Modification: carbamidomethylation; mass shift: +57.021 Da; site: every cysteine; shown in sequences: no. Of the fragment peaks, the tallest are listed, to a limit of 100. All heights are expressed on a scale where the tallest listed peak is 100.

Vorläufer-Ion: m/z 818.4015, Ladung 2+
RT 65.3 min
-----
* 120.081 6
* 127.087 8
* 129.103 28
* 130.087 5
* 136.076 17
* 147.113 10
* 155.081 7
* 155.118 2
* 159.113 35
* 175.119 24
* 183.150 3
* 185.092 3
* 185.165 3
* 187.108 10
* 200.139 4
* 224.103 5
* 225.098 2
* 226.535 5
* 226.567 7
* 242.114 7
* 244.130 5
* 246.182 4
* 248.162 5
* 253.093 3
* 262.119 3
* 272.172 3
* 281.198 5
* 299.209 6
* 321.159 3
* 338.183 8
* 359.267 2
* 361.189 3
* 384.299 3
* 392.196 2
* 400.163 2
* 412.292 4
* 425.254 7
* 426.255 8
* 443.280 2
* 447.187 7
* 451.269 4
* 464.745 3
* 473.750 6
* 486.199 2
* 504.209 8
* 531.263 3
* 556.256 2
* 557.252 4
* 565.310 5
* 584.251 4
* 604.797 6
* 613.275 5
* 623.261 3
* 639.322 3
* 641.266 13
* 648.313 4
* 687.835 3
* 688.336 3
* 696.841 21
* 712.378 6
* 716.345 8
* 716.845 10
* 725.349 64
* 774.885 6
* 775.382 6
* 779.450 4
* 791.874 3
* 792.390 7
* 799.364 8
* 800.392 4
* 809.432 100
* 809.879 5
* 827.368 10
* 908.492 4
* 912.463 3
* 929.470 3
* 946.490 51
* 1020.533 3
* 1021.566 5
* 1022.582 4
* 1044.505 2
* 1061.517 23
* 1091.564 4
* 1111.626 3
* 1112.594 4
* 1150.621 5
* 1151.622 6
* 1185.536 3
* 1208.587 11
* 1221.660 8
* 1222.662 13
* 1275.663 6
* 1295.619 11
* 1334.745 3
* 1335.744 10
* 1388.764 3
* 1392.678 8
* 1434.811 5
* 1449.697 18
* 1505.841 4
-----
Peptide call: SVGPSFDHPFNIYR (0.99)
Modifications: none
Cleavages seen: 13 of 13
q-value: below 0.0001
Protein: ABC-type dipeptide transport system, periplasmic component (Ferpe_0409, H9UAK6)
Protein's organism: Fervidobacterium pennivorans
Cleavage: one end was not made by the enzyme
Order not shown by the fragments: none
Annotated peaks:
y1	175.12
y2	338.18
y3	451.27
y4	565.31
y5	712.38
y6	809.43
y7	946.49
y7^2	473.75
y8	1061.52
y8^2	531.26
y9	1208.59
y9^2	604.80
y10	1295.62
y10^2	648.31
y11	1392.68
y11^2	696.84
y12	1449.70
y12^2	725.35
y13^2	774.89
b2	187.11
b3	244.13
b8	827.37
b11	1185.54
y2-NH3	321.16
y7-NH3	929.47
y11-H2O^2	687.84
y12-H2O^2	716.35
a2	159.11
internal GP-CO	127.09
internal GP	155.08
internal PS	185.09
internal GPS-H2O	224.10
internal DH-CO	225.10
internal GPS	242.11
internal DH	253.09
internal FN	262.12
internal FDH	400.16
internal PSFD	447.19
internal PSFDH	584.25
immonium F	120.08
immonium Y	136.08
y11-H2O^2 M+1	688.34
y12-H2O^2 M+1	716.85
y13^2 M+1	775.38

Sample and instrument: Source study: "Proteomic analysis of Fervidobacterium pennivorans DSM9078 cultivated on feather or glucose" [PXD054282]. The sample comes from Fervidobacterium pennivorans DSM 9078. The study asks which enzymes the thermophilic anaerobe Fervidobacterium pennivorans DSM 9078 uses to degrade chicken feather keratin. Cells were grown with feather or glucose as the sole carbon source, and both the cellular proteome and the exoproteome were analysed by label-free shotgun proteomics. Experimental condition: strain: DSM 9078; genome: CP003260. The protein sample was treated with trypsin for digestion. Instrument: Orbitrap Exploris 480.